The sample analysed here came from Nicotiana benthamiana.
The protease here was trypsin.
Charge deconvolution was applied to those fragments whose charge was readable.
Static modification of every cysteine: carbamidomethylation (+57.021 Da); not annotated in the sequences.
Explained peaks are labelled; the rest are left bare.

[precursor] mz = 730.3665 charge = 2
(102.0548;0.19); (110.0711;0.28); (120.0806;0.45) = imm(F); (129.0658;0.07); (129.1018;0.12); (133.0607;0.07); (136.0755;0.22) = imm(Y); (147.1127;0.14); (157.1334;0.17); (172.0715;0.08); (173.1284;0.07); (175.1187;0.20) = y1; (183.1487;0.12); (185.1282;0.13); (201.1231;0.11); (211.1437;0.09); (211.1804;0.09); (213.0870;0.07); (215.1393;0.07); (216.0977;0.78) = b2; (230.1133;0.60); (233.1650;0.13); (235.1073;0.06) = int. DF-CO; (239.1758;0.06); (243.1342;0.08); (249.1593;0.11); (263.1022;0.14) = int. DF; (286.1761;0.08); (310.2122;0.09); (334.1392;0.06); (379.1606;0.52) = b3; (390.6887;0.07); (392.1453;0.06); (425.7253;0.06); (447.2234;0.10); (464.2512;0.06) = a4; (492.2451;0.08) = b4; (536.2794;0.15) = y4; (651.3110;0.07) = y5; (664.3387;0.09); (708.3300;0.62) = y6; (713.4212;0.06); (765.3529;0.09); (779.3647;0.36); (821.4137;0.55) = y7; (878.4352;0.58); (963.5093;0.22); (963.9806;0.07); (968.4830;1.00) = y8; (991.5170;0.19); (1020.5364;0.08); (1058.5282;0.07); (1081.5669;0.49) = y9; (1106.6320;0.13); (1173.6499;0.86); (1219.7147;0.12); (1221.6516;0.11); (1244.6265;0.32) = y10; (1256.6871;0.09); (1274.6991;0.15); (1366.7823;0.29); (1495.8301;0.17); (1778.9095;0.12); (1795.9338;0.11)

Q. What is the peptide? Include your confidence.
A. TNYLFLGDFVDR
Conf.: 99%

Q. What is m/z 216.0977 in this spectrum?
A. The signal at m/z 216.0977 is annotated b2: the first 2 residues (TN), charge 1+.